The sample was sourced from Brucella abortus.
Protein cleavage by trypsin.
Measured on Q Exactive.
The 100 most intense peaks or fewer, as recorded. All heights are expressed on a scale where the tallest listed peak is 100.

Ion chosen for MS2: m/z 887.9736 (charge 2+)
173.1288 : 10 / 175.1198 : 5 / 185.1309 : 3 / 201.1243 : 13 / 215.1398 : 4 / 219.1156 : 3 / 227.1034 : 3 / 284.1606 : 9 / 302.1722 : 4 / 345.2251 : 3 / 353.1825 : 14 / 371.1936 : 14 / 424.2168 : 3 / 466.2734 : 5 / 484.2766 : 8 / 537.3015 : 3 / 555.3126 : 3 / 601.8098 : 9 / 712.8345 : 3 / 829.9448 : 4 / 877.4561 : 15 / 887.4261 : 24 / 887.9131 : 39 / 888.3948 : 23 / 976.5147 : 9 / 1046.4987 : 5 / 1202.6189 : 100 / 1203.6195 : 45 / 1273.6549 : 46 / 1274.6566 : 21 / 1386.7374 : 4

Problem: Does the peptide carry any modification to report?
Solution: No, none to report.

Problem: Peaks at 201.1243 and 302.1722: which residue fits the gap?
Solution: Observed 101.0479, residue mass 101.0477, matched to threonine (T).

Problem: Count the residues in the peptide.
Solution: Peptide length = 17 residues.

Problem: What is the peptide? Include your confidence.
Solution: SLTSIAPEVGQAFEVAR
Certainty: almost certain

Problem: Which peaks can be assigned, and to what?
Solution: y1 (175.1198), y3 (345.2251), y8 (877.4561), y9 (976.5147), y11 (1202.6189), y11++ (601.8098), y12 (1273.6549), y13 (1386.7374), b2 (201.1243), b3 (302.1722), b3-H2O (284.1606), b4-H2O (371.1936), b5-H2O (484.2766), b6-H2O (555.3126), a2 (173.1288), internal IA (185.1309), internal LT (215.1398), internal PE (227.1034), y11 iso1 (1203.6195), y12 iso1 (1274.6566)

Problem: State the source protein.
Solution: histidine kinase (ntrY, Q57D22), residues 453 to 469.

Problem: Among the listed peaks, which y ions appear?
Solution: y1, y3, y8, y9, y11, y12 and y13.